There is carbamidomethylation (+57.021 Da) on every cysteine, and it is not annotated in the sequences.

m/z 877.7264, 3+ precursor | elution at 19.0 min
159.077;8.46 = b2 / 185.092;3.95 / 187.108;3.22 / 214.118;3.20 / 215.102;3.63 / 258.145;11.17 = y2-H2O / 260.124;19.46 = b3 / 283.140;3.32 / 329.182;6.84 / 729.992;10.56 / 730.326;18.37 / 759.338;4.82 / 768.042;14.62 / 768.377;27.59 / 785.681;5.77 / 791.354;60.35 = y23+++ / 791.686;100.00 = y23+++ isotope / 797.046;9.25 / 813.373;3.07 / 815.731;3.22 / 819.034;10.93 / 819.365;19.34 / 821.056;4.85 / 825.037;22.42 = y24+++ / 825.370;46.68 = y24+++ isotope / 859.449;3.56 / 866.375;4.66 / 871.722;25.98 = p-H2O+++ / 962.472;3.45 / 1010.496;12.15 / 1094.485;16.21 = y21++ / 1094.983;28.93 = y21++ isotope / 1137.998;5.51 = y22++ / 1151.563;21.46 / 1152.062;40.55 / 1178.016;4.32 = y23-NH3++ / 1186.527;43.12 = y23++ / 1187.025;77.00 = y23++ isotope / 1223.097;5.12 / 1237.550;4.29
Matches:
- SATPSPSSSVHEDEGDDTSKINGGEK - 0.60
Precursor neutral mass: 2630.157 Da

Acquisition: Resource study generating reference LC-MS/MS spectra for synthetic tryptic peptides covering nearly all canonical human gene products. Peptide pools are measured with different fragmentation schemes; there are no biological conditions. The sample: run type: standard. Fragmentation = HCD. Sample: chemically synthesised peptides.